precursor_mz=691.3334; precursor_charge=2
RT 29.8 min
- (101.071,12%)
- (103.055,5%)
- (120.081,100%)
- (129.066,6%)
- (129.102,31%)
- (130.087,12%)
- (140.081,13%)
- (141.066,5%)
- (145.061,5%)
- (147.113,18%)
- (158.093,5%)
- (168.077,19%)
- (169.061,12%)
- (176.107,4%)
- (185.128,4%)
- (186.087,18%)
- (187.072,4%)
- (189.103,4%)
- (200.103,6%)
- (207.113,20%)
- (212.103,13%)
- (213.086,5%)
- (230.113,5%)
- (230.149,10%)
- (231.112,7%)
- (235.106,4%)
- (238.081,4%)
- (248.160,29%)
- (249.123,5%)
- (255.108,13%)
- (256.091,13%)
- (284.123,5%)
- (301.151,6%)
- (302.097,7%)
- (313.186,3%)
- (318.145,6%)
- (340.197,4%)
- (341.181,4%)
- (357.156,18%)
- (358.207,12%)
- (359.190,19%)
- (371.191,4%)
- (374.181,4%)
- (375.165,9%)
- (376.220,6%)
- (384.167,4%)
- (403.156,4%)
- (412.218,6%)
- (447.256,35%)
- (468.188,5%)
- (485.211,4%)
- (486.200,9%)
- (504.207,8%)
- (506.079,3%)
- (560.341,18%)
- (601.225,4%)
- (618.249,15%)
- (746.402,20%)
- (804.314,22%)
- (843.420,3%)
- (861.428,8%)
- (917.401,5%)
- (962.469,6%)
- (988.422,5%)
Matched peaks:
  147.11 y1 +K
  248.16 y2 +T
  376.22 y3 +Q
  447.26 y4 +A
  560.34 y5 +I
  746.40 y7 +GE
  861.43 y8 +D
  962.47 y9 +T
  186.09 b2 +QG
  129.10 y1-H2O
  130.09 y1-NH3
  230.15 y2-H2O
  358.21 y3-H2O
  359.19 y3-NH3
  843.42 y8-H2O
  168.08 b2-H2O
  169.06 b2-NH3
  255.11 b3-H2O
  256.09 b3-NH3
  403.16 b4-NH3
  504.21 b5-NH3
  618.25 b6-H2O
  804.31 b8-H2O
  917.40 b9-H2O
  988.42 b10-H2O
  101.07 a1
  158.09 a2
  145.06 int. GS
  185.13 int. IA
  187.07 int. GE
  200.10 int. AQ
  207.11 int. SF-CO
  212.10 int. QT-H2O
  230.11 int. QT
  231.11 int. FT-H2O
  235.11 int. SF
  249.12 int. FT
  301.15 int. AQT
  302.10 int. DGE
  313.19 int. IAQ
  371.19 int. GEIA
  120.08 imm F
Assignment: QGSFTDGEIAQTK - very strong, 99%
Formula: C58H92N16O23 | Monoisotopic mass: 1380.6521 Da | Precursor error: +0.1 ppm | Explained intensity: 81% | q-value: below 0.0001 | Protein match: Vps23 core domain protein (BG04_1044, A0A0B6AKN9) | Protein's organism: Priestia megaterium | Observed mass: 1380.652 Da | Residues the ladder does not order: Q1-G2, S3-F4, G7-E8

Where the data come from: Species of origin: Priestia megaterium NBRC 15308 = ATCC 14581. Digestion of the proteins employed trypsin. What were the spectra measured on? Q Exactive.